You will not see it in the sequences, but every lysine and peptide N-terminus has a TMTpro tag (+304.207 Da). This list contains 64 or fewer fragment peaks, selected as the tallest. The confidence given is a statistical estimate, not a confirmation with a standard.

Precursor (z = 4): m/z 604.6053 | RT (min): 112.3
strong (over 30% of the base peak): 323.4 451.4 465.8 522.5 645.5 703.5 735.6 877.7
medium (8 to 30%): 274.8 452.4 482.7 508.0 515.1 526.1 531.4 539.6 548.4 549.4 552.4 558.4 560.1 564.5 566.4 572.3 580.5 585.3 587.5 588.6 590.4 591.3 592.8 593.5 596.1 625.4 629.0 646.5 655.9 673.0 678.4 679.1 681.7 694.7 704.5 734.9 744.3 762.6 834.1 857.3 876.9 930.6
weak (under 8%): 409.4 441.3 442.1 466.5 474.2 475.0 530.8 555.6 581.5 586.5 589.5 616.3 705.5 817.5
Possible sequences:
1. GLDIPEVDLVIQSSPPK (99%)
Modified residues: only the fixed ones
Formula: C97[13C]14H185N21[15N]4O33
Matched intensity: 46%
Source protein: Nucleolar RNA helicase 2 (DDX21, Q9NR30)
Observed mass: 2414.392 Da
Identified fragments:
274.8  y2²⁺
323.4  y3²⁺
451.4  y1
452.4  y1+i
474.2  y6²⁺
530.8  y7²⁺
531.4  y2-NH3
548.4  y2
549.4  y2+i
580.5  y8²⁺
590.4  b3
629.0  b9²⁺
645.5  y3
646.5  y3+i
678.4  b10²⁺
694.7  y10²⁺
703.5  b4
704.5  b4+i
734.9  b11²⁺ or y11-H2O²⁺
744.3  y11²⁺
857.3  y13²⁺
930.6  y6-NH3

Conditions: Sample from Homo sapiens. Sample details: strain: HEK293T; material: cultured cells; extract: AHA-labelled newly synthesized proteins, streptavidin enrichment. The protease here was trypsin. The measurements used Orbitrap Fusion Lumos as the mass spectrometer and CID for fragmentation. Low-resolution MS/MS; allow 0.5 m/z on fragment masses.